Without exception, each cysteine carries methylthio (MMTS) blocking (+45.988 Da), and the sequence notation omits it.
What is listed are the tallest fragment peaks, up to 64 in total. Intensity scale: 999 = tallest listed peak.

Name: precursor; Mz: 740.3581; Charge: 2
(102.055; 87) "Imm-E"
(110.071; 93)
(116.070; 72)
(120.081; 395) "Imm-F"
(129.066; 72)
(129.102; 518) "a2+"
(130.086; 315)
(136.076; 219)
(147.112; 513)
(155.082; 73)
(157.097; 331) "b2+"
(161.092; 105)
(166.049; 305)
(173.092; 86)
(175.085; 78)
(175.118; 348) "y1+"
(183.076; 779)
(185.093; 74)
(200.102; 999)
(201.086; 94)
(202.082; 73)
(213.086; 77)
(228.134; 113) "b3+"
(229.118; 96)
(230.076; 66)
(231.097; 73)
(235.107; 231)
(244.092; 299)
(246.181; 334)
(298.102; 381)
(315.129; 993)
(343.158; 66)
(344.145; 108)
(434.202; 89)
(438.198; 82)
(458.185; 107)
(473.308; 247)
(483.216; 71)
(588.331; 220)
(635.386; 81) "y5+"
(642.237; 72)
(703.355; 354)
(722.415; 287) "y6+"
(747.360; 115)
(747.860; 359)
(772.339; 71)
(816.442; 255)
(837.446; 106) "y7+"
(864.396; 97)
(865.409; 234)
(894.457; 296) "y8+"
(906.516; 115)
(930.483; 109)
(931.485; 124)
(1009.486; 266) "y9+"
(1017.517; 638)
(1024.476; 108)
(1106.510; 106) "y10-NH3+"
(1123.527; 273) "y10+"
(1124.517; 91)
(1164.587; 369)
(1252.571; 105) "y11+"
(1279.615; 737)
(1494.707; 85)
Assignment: VGAENDGDSSLFLR, high, 99%
Modified residues: none | Theoretical neutral mass: 1478.7001 Da | Precursor mass error: +1.0 ppm | Intensity explained: 22% | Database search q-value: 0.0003 | Taxon: Saccharomyces cerevisiae | Neutral mass: 1478.702 Da | Residues the ladder does not order: V1-G2, S10-L13
Probably mixed in: AQDFSNLDDNIVK (2+), giving 147.112 = y1+, 200.102 = b2+, 246.181 = y2+, 315.129 = b3+, 473.308 = y4+, 588.331 = y5+, 703.355 = y6+, 816.442 = y7+, 930.483 = y8+, 1017.517 = y9+, 1164.587 = y10+, 1279.615 = y11+

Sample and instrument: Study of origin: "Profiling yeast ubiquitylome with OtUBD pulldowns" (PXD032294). The sample material stems from Saccharomyces cerevisiae. Experimental condition: material: whole cell lysate, affinity pulldown eluate; medium: YPD; time: mid-exponential phase. Peptides were generated by digestion with trypsin. Data were collected on Q Exactive.